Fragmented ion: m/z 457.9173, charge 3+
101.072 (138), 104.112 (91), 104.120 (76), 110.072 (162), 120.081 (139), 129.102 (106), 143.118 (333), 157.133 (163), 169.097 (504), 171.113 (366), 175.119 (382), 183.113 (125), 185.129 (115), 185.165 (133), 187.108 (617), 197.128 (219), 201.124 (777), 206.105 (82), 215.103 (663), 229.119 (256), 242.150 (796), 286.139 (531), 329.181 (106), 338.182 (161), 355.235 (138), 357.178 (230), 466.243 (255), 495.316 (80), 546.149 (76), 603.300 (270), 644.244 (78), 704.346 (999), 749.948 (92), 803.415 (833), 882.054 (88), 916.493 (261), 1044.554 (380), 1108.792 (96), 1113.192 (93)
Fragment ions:
y1: 175.119
y2: 338.182
y3: 466.243
y4: 603.300
y5: 704.346
y6: 803.415
y7: 916.493
y9: 1044.554
b2: 215.103
a2: 187.108
int LG-CO: 143.118
int AL-CO: 157.133
int LG: 171.113
int VT-H2O: 183.113
int AL: 185.129
int VT: 201.124
int DL: 229.119
int LGA: 242.150
int DLG: 286.139
int LGAL: 355.235
int DLGA: 357.178
Imm-Q: 101.072
Imm-H: 110.072
Shortlist:
  VDLGALVTHQYR | 0.99
Elemental formula: C61H98N18O18; Monoisotopic mass: 1370.7306 Da; Error: -0.4 ppm; Share of listed intensity explained: 81%; Cleavages seen: 9 of 11; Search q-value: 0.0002; Taxon: Cupriavidus necator; Observed mass: 1370.730 Da; Residues the ladder does not order: V1-D2, G4-A5

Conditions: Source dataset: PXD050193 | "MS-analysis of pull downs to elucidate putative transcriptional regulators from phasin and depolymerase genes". The sample material stems from Cupriavidus necator H16. Recorded for this sample: strain: Re2058/pCB113 (derived from H16); material: promoter pull-down eluate from crude protein extract; medium: mineral salts medium with canola oil and urea; treatment: promoter DNA pull-down. For digestion, trypsin was used. Data were collected on Q Exactive HF. Peaks come from MaxQuant's processed lists, in which most multiply charged fragments are given as 1+.